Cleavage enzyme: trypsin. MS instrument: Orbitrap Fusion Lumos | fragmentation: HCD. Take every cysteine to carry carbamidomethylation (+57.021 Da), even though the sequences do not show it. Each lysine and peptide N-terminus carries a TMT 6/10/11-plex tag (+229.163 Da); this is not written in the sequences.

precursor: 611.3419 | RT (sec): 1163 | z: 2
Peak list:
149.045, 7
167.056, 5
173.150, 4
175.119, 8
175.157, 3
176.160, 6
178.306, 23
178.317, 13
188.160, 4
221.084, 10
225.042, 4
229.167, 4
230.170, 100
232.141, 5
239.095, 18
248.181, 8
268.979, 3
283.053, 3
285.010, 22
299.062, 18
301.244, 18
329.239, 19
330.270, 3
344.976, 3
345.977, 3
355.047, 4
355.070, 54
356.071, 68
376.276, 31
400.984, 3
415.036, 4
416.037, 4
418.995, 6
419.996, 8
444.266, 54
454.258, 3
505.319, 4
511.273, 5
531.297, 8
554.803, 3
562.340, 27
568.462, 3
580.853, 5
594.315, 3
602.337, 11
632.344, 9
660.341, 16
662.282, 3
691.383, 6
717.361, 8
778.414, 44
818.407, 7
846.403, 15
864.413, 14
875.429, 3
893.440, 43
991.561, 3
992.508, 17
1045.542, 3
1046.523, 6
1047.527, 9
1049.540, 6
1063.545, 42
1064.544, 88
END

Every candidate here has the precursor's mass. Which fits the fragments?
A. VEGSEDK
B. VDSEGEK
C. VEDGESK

B (VDSEGEK). The number of matched b and y ions is 5 for A, 12 for B and 4 for C.

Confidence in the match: 0.99
Fragment annotation:
  230.170 tag ion
  444.266 b2
  778.414 y5
  893.440 y6
  376.276 y1
  562.340 y3
  329.239 b1
  301.244 a1
  660.341 b4
  846.403 b6
  602.337 parent-H2O++
  632.344 a4
  531.297 b3
  717.361 b5
  818.407 a6
  691.383 y4
  505.319 y2
  875.429 y6-H2O